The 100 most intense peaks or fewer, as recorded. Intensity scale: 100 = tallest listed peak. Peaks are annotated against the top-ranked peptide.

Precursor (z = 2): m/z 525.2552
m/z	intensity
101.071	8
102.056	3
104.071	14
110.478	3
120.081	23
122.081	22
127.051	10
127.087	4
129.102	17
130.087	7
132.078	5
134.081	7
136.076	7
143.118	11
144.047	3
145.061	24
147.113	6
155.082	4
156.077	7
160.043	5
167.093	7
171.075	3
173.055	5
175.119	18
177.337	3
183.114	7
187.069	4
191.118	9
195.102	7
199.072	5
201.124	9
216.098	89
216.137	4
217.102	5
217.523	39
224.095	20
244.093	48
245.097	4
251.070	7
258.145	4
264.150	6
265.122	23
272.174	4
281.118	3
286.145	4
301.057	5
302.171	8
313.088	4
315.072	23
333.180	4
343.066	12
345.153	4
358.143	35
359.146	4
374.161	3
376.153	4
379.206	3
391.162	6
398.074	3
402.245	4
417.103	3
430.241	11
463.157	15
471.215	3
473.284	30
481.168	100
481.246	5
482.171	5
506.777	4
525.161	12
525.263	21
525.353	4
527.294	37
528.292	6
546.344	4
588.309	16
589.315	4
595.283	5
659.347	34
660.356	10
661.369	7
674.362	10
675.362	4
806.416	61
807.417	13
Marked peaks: Imm-Q 101.071 | Imm-F 120.081 | a1 145.061 | b1 173.055 | y1 175.119 | a2 216.098 | a2 isotope 217.102 | b2 244.093 | b2 isotope 245.097 | y5-NH3++ 286.145 | b3 391.162 | y3 402.245 | y4 473.284 | y5 588.309 | y5 isotope 589.315 | y6 659.347 | y6 isotope 660.356 | y7 806.416 | y7 isotope 807.417
Proposed peptide: [Carbamidomethyl]-DAFADAVQR, probability 65% or D[Carbamidomethyl]AFADAVQR, probability 20%
The doubt is over which residue is modified.
Species: Homo sapiens
Precursor neutral mass: 1048.496 Da

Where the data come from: The sample under study is from Homo sapiens. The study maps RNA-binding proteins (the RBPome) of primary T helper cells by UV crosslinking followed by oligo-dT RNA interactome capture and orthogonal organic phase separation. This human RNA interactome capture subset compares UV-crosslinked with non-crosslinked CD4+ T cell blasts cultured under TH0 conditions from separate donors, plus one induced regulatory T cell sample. Sample details: material: induced regulatory CD4+ T cells; treatment: UV crosslinking; extract: oligo-dT RNA interactome capture eluate, RNase treated. Digestion of the proteins employed trypsin. Note that the data were acquired on Q Exactive HF with HCD fragmentation.